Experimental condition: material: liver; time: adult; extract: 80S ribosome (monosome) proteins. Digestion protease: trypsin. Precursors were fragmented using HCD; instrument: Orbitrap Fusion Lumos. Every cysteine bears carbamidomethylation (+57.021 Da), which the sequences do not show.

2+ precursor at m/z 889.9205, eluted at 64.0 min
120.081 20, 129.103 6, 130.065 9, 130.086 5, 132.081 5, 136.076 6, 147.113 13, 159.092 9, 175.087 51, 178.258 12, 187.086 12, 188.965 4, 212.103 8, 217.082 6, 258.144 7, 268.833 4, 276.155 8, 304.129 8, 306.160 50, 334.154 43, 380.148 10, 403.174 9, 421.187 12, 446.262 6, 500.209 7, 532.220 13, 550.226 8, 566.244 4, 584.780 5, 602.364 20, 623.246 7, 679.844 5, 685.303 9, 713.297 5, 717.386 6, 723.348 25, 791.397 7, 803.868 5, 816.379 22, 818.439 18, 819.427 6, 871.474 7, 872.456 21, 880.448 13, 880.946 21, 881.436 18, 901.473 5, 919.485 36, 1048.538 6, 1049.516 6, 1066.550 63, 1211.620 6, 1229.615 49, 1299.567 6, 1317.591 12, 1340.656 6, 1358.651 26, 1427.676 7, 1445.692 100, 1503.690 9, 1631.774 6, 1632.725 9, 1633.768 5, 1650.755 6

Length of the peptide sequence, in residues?
The peptide is 14 residues long.

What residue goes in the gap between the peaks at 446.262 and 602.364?
Gap of 156.102 observed, consistent with residue mass 156.101 for arginine (R).

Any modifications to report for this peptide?
No modifications to list.

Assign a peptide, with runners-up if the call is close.
1. FWSEYFTTDRGLEK - 0.99

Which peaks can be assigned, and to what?
imm(F) = 120.081, y1-H2O = 129.103, y1-NH3 = 130.086, imm(Y) = 136.076, y1 = 147.113, imm(W) = 159.092, internal SE = 217.082, y2-H2O = 258.144, y2 = 276.155, a2 = 306.160, b2 = 334.154, internal SEY = 380.148, b3-H2O = 403.174, b3 = 421.187, y4 = 446.262, b4-H2O = 532.220, b4 = 550.226, y5 = 602.364, y11++ = 679.844, b5 = 713.297, y6 = 717.386, y12++ = 723.348, y13++ = 816.379, y7 = 818.439, y8-H2O = 901.473, y8 = 919.485, y9-H2O = 1048.538, y9-NH3 = 1049.516, y9 = 1066.550, y10-H2O = 1211.620, y10 = 1229.615, y11-H2O = 1340.656, y11 = 1358.651, y12-H2O = 1427.676, y12 = 1445.692, b12 = 1503.690, y13 = 1631.774, b13 = 1632.725

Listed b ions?
b2, b3, b4, b5, b12 and b13.

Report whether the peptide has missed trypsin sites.
1 missed: after R10.

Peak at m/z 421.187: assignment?
Peak m/z 421.187 -> b3: the first 3 residues (FWS), charge 1+.

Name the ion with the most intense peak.
For m/z 1445.692, the assignment is y12: the last 12 residues (SEYFTTDRGLEK), charge 1+.